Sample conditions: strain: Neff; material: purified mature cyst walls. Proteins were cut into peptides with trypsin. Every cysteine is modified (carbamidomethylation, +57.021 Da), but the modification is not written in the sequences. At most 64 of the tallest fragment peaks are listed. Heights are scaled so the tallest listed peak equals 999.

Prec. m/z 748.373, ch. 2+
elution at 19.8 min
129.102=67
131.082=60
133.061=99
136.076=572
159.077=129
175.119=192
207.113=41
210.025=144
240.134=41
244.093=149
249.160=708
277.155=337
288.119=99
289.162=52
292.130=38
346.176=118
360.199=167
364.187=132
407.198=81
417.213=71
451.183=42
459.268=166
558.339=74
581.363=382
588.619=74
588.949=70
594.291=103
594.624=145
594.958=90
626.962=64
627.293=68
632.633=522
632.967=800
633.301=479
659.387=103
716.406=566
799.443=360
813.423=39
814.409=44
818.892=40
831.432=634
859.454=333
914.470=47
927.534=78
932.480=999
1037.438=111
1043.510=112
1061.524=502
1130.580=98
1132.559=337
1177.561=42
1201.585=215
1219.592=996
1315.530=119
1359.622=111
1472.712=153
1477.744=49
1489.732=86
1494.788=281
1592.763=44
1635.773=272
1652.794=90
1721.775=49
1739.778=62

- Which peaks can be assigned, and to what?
  - 131.082: int SA-CO
- 136.076: immonium Y
- 159.077: int SA
- 175.119: y1+
- 249.160: a2+
- 277.155: b2+
- 288.119: int SAE
- 289.162: y2+
- 346.176: b3-H2O+
- 360.199: y3+
- 364.187: b3+
- 417.213: b4-H2O+
- 459.268: y4+
- 558.339: y5+
- 659.387: y6+
- 716.406: y7+
- 813.423: y8-H2O+
- 814.409: y8-NH3+
- 831.432: y8+
- 914.470: y9-H2O+
- 932.480: y9+
- 1043.510: y10-H2O+
- 1061.524: y10+
- 1132.559: y11+
- 1201.585: y12-H2O+
- 1219.592: y12+

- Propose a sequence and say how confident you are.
  1) YLSAETN[Deamidated]GTVVANR: confident

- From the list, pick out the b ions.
  b2 and b3.